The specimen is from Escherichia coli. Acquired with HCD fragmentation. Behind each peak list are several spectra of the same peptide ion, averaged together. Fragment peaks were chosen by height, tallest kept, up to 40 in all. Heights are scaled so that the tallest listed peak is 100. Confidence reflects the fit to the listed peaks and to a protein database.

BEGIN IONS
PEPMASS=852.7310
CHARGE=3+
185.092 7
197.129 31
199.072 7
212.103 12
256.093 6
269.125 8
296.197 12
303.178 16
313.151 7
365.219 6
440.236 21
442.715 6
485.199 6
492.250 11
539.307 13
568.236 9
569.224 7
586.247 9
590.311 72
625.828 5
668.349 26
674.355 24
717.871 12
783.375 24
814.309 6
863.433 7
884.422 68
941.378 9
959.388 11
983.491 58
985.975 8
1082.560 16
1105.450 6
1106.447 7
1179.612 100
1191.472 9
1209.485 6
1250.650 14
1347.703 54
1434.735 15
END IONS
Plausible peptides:
1) DTGPNTGGMGAYSPAPVVTDEVHQR (99%)
Theoretical neutral mass: 2555.1711 Da | Intensity explained: 98% | Backbone bonds with an ion: 16 of 24 | Stretches of unproven order: D1-N5, G7-M9, G10-A11, Q24-R25
Annotation:
- 303.18: y2
- 440.24: y3
- 539.31: y4
- 668.35: y5
- 783.38: y6
- 884.42: y7
- 442.72: y7 2+
- 983.49: y8
- 492.25: y8 2+
- 1082.56: y9
- 1179.61: y10
- 590.31: y10 2+
- 1250.65: y11
- 625.83: y11 2+
- 1347.70: y12
- 674.36: y12 2+
- 1434.74: y13
- 717.87: y13 2+
- 863.43: y16 2+
- 985.98: y19 2+
- 485.20: b5
- 586.25: b6
- 959.39: b11
- 1209.49: b13
- 199.07: b2-H2O
- 256.09: b3-H2O
- 568.24: b6-H2O
- 569.22: b6-NH3
- 814.31: b9-NH3
- 941.38: b11-H2O
- 1191.47: b13-H2O
- 185.09: int. SP
- 197.13: int. PV
- 212.10: int. PN
- 269.13: int. GPN
- 296.20: int. PVV
- 313.15: int. PNT
- 365.22: int. PAPV